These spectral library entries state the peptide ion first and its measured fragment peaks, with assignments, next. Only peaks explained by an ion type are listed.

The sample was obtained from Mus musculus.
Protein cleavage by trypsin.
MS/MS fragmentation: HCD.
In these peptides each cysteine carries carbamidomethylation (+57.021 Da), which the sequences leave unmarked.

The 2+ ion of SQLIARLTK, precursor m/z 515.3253
129.1024; 29.9 y1-H2O
130.0865; 17.7 y1-NH3
147.1128; 25.0 y1
197.1286; 16.1 LT-H2O internal
199.0716; 12.4 b2-NH3
215.1392; 21.9 LT internal
216.0980; 100.0 b2
248.1607; 7.6 y2
329.1822; 18.0 b3
454.3140; 7.5 LIAR internal
517.3456; 6.1 y4
571.3564; 6.3 y5-NH3
588.3830; 38.7 y5
684.4396; 6.8 y6-NH3
701.4668; 59.3 y6
814.5510; 76.4 y7
925.5845; 6.2 y8-NH3
Probability: 99%